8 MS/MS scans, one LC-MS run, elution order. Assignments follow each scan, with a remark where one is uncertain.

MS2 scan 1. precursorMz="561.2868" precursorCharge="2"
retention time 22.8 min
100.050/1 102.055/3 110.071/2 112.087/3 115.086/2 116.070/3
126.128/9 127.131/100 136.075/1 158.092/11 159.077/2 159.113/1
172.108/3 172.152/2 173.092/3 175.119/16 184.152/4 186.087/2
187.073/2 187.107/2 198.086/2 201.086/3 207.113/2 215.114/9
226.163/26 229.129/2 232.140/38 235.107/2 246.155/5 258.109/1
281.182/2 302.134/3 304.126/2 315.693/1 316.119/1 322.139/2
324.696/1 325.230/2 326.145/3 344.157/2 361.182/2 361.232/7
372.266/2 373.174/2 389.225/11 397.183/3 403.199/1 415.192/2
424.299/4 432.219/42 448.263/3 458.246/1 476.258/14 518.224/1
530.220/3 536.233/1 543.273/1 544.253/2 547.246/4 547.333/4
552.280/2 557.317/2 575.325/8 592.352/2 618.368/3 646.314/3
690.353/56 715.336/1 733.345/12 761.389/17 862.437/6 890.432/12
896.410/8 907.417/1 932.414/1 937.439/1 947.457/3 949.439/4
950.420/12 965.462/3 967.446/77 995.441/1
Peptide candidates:
1) PKYSVDAEGR (prob. 0.90)
Monoisotopic mass: 1120.5513 Da | Intensity explained: 44% | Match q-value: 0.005 | Neutral mass: 1120.559 Da | Order taken from the database: P1-K2
Marked peaks: imm E = 102.055, imm R-NH3 = 112.087, imm Y = 136.075, y1-NH3 = 158.092, int(DA-CO) = 159.077, int(SV-CO) = 159.113, int(AE-CO) = 173.092, y1 = 175.119, int(DA) = 187.073, int(SV) = 187.107, int(AE) = 201.086, y2-NH3 = 215.114, y2 = 232.140, int(AEG) = 258.109, int(SVD) = 302.134, y3-NH3 = 344.157, y3 = 361.182, int(SVDA) = 373.174, y4-NH3 = 415.192, y4 = 432.219, b4-H2O = 458.246, y5-NH3 = 530.220, y5 = 547.246, parent-H2O(2+) = 552.280, b5 = 575.325, y6 = 646.314, b6 = 690.353, y7-H2O = 715.336, y7 = 733.345, b7 = 761.389, b8 = 890.432, y8 = 896.410, b9 = 947.457

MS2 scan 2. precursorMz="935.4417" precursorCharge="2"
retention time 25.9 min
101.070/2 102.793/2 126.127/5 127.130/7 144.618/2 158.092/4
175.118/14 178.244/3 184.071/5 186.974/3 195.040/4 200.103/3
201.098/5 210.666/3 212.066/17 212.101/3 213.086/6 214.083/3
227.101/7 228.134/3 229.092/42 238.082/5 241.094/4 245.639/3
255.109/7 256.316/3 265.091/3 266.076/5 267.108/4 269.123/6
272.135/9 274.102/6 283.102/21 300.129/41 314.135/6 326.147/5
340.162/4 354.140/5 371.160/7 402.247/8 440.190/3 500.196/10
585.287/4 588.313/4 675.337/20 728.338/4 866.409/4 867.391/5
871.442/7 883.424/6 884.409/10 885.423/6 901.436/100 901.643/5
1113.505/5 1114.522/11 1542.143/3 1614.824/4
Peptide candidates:
1) NNAAQGTVPDPESGELNR via the M+1 peak (prob. 0.90)
Monoisotopic mass: 1867.8660 Da | Intensity explained: 70% | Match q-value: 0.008 | Neutral mass: 1868.869 Da (M+1 peak) | Order taken from the database: A4-V8, P9-D10, P11-E12, G14-E15, L16-N17
Marked peaks: imm Q = 101.070, y1-NH3 = 158.092, y1 = 175.118, int(AQ) = 200.103, a2 = 201.098, b2-NH3 = 212.066, int(PD) = 213.086, int(PE) = 227.101, int(LN) = 228.134, b2 = 229.092, a3 = 272.135, int(ESG) = 274.102, b3-NH3 = 283.102, b3 = 300.129, int(PES) = 314.135, b4-NH3 = 354.140, y3 = 402.247, int(PESGE) = 500.196, y5 = 588.313, y6 = 675.337, y8-H2O = 883.424, y8-NH3 = 884.409, y8 = 901.436, y10 = 1113.505

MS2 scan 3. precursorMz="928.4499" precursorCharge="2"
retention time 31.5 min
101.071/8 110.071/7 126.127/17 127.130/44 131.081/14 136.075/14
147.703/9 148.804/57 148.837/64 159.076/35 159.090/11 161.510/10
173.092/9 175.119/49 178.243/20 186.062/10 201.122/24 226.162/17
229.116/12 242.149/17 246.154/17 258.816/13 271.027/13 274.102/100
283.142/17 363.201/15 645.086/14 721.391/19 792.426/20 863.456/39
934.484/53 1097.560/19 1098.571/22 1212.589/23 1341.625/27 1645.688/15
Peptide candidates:
1) SADLQEN(+0.98)YAAASATVTSR (prob. 0.80)
2) SADLQENYAAASATVTSR via the M+1 peak (prob. 0.10)
Neutral mass: 1854.885 Da
Marked peaks for the leading candidate: imm Q = 101.071, a2 = 131.081, imm Y = 136.075, b2 = 159.076, int(AT) = 173.092, y1 = 175.119, int(TV) = 201.122, int(DL) = 229.116, int(LQ) = 242.149, b3 = 274.102, y3 = 363.201, y7 = 721.391, y8 = 792.426, y9 = 863.456, y10 = 934.484, y11 = 1097.560, y11 iso1 = 1098.571, y12 = 1212.589, y13 = 1341.625

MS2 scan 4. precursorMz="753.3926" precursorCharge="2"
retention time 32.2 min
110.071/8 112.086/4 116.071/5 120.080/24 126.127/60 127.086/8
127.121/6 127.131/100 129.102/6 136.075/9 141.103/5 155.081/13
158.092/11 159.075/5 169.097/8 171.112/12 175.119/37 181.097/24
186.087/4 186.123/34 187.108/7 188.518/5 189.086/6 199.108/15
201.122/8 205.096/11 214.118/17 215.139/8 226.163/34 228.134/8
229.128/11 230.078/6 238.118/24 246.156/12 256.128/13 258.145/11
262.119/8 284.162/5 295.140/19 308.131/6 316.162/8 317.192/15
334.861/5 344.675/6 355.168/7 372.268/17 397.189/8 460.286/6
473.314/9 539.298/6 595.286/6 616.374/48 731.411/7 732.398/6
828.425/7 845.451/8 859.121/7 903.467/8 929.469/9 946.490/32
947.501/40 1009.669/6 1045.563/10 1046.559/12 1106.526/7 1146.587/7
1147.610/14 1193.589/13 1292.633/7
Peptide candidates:
1) FGGPTVTNDGVTIAR via the M+1 peak (prob. 0.99)
Monoisotopic mass: 1503.7682 Da | Intensity explained: 36% | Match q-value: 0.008 | Neutral mass: 1504.771 Da (M+1 peak) | Order taken from the database: F1-G2, P4-T5, G10-V11, T12-I13
Marked peaks: imm R-NH3 = 112.086, imm F = 120.080, y1-NH3 = 158.092, y1 = 175.119, b2 = 205.096, y2-NH3 = 229.128, int(GPT-H2O) = 238.118, y2 = 246.156, int(GPT) = 256.128, int(GVT) = 258.145, b3 = 262.119, y4 = 460.286, y6 = 616.374, y7 = 731.411, y8-NH3 = 828.425, y8 = 845.451, y9-NH3 = 929.469, y9 = 946.490, y9 iso1 = 947.501, y10 = 1045.563, y10 iso1 = 1046.559

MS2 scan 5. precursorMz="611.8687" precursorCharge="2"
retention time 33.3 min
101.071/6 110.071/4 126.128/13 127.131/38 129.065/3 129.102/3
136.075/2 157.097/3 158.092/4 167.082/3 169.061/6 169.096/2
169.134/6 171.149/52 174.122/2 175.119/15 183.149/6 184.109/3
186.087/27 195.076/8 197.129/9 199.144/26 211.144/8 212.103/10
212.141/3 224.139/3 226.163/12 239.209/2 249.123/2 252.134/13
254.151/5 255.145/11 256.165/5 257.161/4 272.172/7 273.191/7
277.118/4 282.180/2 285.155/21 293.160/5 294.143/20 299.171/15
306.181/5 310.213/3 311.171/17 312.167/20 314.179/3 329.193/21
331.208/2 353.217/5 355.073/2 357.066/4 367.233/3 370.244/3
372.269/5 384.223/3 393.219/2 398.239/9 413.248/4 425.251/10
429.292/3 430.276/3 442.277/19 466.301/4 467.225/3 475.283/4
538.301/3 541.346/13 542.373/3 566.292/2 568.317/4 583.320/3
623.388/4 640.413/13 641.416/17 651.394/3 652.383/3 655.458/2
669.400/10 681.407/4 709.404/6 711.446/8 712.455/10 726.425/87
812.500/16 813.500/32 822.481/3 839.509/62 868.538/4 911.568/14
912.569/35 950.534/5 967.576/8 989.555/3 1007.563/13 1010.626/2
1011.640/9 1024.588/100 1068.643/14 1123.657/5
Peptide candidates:
1) NPVVTAPIVGVR via the M+1 peak (prob. 0.99)
Monoisotopic mass: 1220.7241 Da | Intensity explained: 24% | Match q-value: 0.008 | Neutral mass: 1221.723 Da (M+1 peak) | Order taken from the database: N1-P2, P7-I8, G10-V11
Marked peaks: y1-NH3 = 158.092, y1 = 175.119, a2 = 184.109, b2-NH3 = 195.076, b2 = 212.103, y2-NH3 = 257.161, b3-H2O = 293.160, b3-NH3 = 294.143, b3 = 311.171, y3-NH3 = 314.179, y3 = 331.208, y8-NH3(2+) = 398.239, y4-NH3 = 413.248, y4 = 430.276, y6-NH3 = 623.388, y6 = 640.413, y6 iso1 = 641.416, y7 = 711.446, y7 iso1 = 712.455, y8 = 812.500, y8 iso1 = 813.500, y9 = 911.568, y9 iso1 = 912.569, y10 = 1010.626

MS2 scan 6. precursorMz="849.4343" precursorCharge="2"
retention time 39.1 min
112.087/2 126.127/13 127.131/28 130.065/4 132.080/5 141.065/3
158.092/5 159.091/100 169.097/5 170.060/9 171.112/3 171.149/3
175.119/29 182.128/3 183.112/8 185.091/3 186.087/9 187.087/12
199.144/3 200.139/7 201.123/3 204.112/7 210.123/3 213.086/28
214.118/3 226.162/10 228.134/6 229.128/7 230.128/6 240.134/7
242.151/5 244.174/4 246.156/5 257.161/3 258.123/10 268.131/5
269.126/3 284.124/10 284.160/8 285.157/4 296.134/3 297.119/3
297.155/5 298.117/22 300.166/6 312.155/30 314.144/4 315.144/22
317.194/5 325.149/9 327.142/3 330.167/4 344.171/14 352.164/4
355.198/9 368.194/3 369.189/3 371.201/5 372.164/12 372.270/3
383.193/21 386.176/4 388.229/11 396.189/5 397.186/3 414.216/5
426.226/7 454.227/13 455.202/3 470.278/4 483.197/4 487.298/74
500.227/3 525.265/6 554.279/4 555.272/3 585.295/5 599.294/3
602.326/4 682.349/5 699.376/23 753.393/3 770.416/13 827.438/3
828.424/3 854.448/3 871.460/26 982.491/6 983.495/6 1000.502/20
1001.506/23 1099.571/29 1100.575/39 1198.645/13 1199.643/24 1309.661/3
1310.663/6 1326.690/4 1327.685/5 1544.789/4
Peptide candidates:
1) GGAWQVVETAPDVAAAR (prob. 0.99)
Monoisotopic mass: 1696.8533 Da | Intensity explained: 72% | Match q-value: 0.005 | Neutral mass: 1696.854 Da | Termini: one end was not made by the enzyme | Order taken from the database: G1-A3
Marked peaks: imm R-NH3 = 112.087, a3 = 158.092, imm W = 159.091, int(AP) = 169.097, int(VA) = 171.112, int(VV-CO) = 171.149, y1 = 175.119, int(PD-CO) = 185.091, b3 = 186.087, int(VV) = 199.144, int(QV-CO) = 200.139, int(PD) = 213.086, int(AAA) = 214.118, int(QV) = 228.134, y2-NH3 = 229.128, int(AW-CO) = 230.128, int(VAA) = 242.151, y2 = 246.156, int(AW) = 258.123, int(APD) = 284.124, y3-NH3 = 300.166, int(PDV) = 312.155, int(WQ) = 315.144, y3 = 317.194, int(VET) = 330.167, a4 = 344.171, y4-NH3 = 371.201, b4 = 372.164, int(APDV) = 383.193, y4 = 388.229, int(WQV) = 414.216, int(PDVAA) = 454.227, y5-NH3 = 470.278, b5-NH3 = 483.197, y5 = 487.298, b5 = 500.227, int(PDVAAA) = 525.265, y6-NH3 = 585.295, b6 = 599.294, y6 = 602.326, y7-NH3 = 682.349, y7 = 699.376, y8-NH3 = 753.393, y8 = 770.416, y9-NH3 = 854.448, y9 = 871.460, y10-H2O = 982.491, y10-H2O iso1 = 983.495, y10 = 1000.502, y10 iso1 = 1001.506, y11 = 1099.571, y11 iso1 = 1100.575, y12 = 1198.645, y13-NH3 = 1309.661, y13 = 1326.690, y13 iso1 = 1327.685

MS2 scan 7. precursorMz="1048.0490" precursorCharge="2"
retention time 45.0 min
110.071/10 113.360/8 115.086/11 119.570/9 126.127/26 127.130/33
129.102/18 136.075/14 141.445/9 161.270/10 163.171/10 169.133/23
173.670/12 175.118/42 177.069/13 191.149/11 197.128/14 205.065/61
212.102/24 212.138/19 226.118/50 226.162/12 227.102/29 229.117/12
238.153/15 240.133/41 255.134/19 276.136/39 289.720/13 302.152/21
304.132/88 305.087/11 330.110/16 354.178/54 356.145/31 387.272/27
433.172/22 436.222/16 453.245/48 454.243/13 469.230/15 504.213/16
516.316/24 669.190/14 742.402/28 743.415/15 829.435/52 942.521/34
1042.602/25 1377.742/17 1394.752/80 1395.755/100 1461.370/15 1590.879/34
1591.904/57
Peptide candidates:
1) M(+15.99)GVEAPVPQQVLSPEELVR via the M+1 peak (prob. 0.99)
Monoisotopic mass: 2093.0827 Da | Intensity explained: 58% | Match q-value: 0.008 | Neutral mass: 2094.083 Da (M+1 peak) | Order taken from the database: M1-G2, P6-V7, P8-V11, P14-E15, L17-V18
Marked peaks: y1 = 175.118, a2 = 177.069, b2 = 205.065, b3-CH4SO = 240.133, a3 = 276.136, b3 = 304.132, int(PQQ) = 354.178, int(PEE) = 356.145, y3 = 387.272, b4 = 433.172, int(VPQQ) = 453.245, int(PEEL) = 469.230, b5 = 504.213, y4 = 516.316, y6 = 742.402, y7 = 829.435, y8 = 942.521, y12-NH3 = 1377.742, y12 = 1394.752, y12 iso1 = 1395.755, y14 = 1590.879

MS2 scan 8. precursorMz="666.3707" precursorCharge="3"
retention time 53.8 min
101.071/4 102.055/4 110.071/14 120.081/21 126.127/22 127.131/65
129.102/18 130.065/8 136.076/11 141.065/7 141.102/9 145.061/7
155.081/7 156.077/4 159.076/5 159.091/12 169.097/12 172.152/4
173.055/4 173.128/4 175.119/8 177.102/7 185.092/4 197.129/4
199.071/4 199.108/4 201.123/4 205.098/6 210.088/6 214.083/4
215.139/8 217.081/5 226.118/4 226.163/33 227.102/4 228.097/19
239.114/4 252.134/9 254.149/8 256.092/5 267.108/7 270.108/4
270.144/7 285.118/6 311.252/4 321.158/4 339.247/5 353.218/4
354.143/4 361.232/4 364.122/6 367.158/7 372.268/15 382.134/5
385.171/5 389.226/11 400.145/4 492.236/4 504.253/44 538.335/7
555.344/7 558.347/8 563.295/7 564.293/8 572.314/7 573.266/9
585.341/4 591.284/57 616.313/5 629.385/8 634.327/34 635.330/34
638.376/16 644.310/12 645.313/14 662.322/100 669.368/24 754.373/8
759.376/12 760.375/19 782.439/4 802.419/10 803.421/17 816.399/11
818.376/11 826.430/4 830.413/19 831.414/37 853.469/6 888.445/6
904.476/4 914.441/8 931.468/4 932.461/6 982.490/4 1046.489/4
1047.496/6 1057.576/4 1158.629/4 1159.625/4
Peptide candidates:
1) GFLPAPGVVTGFALPSGPGVR via the M+1 peak (prob. 0.50)
Neutral mass: 1996.090 Da (M+1 peak)
Marked peaks: imm F = 120.081, y1 = 175.119, a2 = 177.102, b2 = 205.098, y6 = 572.314, y7 = 669.368, y11 = 1057.576, y12 = 1158.629, y12 iso1 = 1159.625

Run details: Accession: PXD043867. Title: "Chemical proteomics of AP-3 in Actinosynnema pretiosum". The sample was obtained from Actinosynnema pretiosum. Mycelial lysate incubated with probe, UV 365 nm crosslinking, click to biotin-azide, streptavidin enrichment, on-bead trypsin digestion, TMT 126 (dead-YNE) / 127 (QG-YNE) labelling; nanoLC PepMap C18, Orbitrap Fusion Lumos. Cleavage enzyme: trypsin. Spectra were acquired by HCD fragmentation; the instrument was Orbitrap Fusion Lumos.